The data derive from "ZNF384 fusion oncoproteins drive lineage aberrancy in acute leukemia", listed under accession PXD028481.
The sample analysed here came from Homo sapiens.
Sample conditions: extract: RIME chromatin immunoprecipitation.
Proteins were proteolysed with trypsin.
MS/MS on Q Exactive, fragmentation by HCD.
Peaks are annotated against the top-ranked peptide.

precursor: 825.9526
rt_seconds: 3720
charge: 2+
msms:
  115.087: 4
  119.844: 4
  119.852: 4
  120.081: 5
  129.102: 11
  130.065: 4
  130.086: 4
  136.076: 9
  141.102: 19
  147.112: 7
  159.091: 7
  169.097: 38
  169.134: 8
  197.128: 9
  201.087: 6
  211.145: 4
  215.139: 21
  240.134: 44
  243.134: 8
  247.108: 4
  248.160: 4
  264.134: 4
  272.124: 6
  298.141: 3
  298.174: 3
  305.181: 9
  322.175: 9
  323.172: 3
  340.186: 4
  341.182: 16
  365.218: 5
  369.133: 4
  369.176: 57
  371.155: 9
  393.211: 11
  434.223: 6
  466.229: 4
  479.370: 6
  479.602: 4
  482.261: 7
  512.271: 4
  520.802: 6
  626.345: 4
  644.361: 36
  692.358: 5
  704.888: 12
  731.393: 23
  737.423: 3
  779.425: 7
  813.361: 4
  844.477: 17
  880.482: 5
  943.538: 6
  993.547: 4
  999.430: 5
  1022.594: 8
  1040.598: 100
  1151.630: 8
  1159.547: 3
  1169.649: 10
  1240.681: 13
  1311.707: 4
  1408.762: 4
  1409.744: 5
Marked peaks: 147.11 = y1, 248.16 = y2, 305.18 = y3, 434.22 = y4, 644.36 = y6, 731.39 = y7, 844.48 = y8, 943.54 = y9, 1040.60 = y10, 520.80 = y10 2+, 1169.65 = y11, 1240.68 = y12, 1311.71 = y13, 1408.76 = y14, 704.89 = y14 2+, 243.13 = b2, 340.19 = b3, 482.26 = b5, 129.10 = y1-H2O, 130.09 = y1-NH3, 626.35 = y6-H2O, 1022.59 = y10-H2O, 1151.63 = y11-H2O, 322.18 = b3-H2O, 393.21 = b4-H2O, 215.14 = a2, 141.10 = int(PA-CO), 169.10 = int(PA), 169.13 = int(PV-CO), 197.13 = int(PV), 201.09 = int(AE), 211.15 = int(LP), 240.13 = int(PAA), 272.12 = int(AAE), 298.14 = int(AEP), 298.17 = int(LSP), 369.18 = int(PAAE), 466.23 = int(PAAEP)
Peptide: ELPAAEPVLSPLEGTK
Certainty: 99%
Formula: C74H123N17O25 | Monoisotopic mass: 1649.8876 Da | Precursor mass error: +1.8 ppm | Bonds covered: 13 of 15 | Organism: Homo sapiens | Measured neutral mass: 1649.891 Da | Order not shown by the fragments: E1-L2, P11-L12